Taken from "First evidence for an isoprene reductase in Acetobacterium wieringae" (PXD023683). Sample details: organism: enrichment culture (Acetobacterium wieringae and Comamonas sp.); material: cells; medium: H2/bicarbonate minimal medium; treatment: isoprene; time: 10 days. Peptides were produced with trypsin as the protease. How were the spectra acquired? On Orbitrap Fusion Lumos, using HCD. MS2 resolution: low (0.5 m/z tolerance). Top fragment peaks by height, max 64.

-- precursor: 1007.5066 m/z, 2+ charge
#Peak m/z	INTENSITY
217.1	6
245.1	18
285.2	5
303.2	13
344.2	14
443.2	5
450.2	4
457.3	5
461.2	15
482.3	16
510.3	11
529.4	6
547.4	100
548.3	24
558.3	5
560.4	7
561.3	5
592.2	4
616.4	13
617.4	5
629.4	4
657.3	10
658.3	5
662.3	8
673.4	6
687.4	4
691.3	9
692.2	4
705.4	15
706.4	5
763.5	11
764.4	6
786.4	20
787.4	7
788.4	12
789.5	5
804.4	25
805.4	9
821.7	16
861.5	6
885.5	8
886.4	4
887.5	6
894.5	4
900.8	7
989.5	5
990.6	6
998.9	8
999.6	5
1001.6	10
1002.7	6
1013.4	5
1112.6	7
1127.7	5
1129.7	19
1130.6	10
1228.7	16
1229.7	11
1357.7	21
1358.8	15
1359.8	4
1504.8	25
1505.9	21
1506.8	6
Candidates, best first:
- VDSAHFEVQNVGDNIITR 99%
Modified residues: none | Calculated monoisotopic mass: 2012.9916 Da | Explained intensity: 45% | Backbone bonds with an ion: 9 of 17 | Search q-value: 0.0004 | Neutral mass: 2012.999 Da | Residues the ladder does not order: V1-A4, G12-D13, N14-R18
Ion assignments: 285.2 (b3-NH3) | 482.3 (a5) | 510.3 (b5) | 616.4 (y5) | 617.4 (y5 13C) | 629.4 (a6) | 657.3 (b6) | 658.3 (b6 13C) | 786.4 (b7) | 787.4 (b7 13C) | 788.4 (y7) | 789.5 (y7 13C) | 821.7 (y14 2+) | 885.5 (b8) | 886.4 (b8 13C) | 887.5 (y8) | 1001.6 (y9) | 1002.7 (y9 13C) | 1013.4 (b9) | 1112.6 (y10-NH3) | 1127.7 (b10) | 1129.7 (y10) | 1130.6 (y10 13C) | 1228.7 (y11) | 1229.7 (y11 13C) | 1357.7 (y12) | 1358.8 (y12 13C) | 1504.8 (y13) | 1505.9 (y13 13C)